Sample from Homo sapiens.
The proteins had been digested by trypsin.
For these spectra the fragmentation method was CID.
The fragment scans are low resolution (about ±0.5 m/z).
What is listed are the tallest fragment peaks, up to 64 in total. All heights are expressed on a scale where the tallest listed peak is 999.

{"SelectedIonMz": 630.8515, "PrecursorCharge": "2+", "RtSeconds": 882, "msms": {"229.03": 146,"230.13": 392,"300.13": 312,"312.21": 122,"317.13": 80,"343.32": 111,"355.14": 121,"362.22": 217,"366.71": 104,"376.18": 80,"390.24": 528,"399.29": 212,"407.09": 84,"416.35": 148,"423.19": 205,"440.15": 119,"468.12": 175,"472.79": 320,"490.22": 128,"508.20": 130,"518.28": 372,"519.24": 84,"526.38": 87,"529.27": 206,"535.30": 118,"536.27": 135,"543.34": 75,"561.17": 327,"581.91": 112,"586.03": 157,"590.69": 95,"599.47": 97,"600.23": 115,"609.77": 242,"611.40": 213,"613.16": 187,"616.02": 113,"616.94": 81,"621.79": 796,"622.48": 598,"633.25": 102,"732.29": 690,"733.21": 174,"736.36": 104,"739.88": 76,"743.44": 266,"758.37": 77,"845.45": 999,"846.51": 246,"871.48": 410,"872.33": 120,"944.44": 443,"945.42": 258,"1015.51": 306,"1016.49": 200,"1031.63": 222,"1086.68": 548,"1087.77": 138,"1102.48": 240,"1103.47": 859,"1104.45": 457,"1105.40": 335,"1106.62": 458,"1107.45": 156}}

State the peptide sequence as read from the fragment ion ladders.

The precursor, m/z 630.8515 with charge state 2+, has neutral mass 1259.688 Da.

y series, C-terminal end first, starting from the mass of water plus a proton (19.018):
y? 317.13: +298.11 = unidentified residues
y? 416.35: +99.22 = V
y? 529.27: +112.92 = L/I
y? 743.44: +214.17 = possibly D + V, or L/I + T
y? 871.48: +128.04 = Q
Between the last y ion and the whole peptide (MH+): 389.22 = C(+57.02) with the terminal +229.16

b ions in order from the N-terminus, measured from a proton (1.007):
b1 390.24: +389.23 = C(+57.02) with the terminal +229.16
b2 518.28: +128.04 = Q
b3 633.25: +114.97 = D
b4 732.29: +99.04 = V
b5 845.45: +113.16 = L/I
b6 944.44: +98.99 = V
b7 1015.51: +71.07 = A
b8 1086.68: +71.17 = A
From: last b ion; to: whole peptide (MH+ - H2O); difference: 156.01 = R

With a calculated mass of 1259.686 Da, [+229.1629]-C[+57.0215]QDVIVAAR is the matched peptide. The ladders do not distinguish L from I.

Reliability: very strong
Peak assignments: y3 = 317.13, y4 = 416.35, y5 = 529.27, y7 = 743.44, y8 = 871.48, b1 = 390.24, b2 = 518.28, b3 = 633.25, b4 = 732.29, b5 = 845.45, b6 = 944.44, b7 = 1015.51, b8 = 1086.68, y3-17 = 300.13, y6-17 = 611.40, a1 = 362.22, a2 = 490.22, parent-18(2+) = 621.79, b2 isotope = 519.24, b4 isotope = 733.21, b5 isotope = 846.51, y8 isotope = 872.33, b6 isotope = 945.42, b7 isotope = 1016.49, b8 isotope = 1087.77